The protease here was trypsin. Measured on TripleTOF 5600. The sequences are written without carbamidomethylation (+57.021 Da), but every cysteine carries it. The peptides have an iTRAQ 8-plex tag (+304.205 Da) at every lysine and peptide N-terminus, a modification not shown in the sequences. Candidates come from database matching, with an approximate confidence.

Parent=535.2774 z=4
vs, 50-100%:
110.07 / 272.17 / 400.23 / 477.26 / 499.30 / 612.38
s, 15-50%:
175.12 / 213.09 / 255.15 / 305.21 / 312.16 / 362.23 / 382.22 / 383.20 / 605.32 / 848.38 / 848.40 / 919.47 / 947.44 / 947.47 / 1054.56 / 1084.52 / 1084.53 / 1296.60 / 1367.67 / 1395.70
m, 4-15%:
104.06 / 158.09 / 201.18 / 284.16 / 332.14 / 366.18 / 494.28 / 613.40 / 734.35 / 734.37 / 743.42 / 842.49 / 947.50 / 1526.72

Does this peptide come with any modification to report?
None to report.

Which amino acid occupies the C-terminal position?
That is arginine (R).

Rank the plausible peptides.
GDQENVHPDVMLVQPR [0.99]

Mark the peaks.
y1 175.12
y2 272.17
y3 400.23
y4 499.30
y5 612.38
y6 743.42
y7 842.49
y9 1054.56
b1 362.23
b2 477.26
b3 605.32
b5 848.40
b6 947.47
b7 1084.53
b9 1296.60
b10 1395.70
b11 1526.72
y1-NH3 158.09
y2-NH3 255.15
y3-NH3 383.20
a6 919.47
a10 1367.67
int PDV 312.16
M immonium 104.06
H immonium 110.07
whole tag 305.21

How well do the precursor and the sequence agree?
Computed m/z 535.2796, giving -4.1 ppm error.

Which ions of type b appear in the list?
b1, b2, b3, b5, b6, b7, b9, b10 and b11.

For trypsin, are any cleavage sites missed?
Missed sites: 0.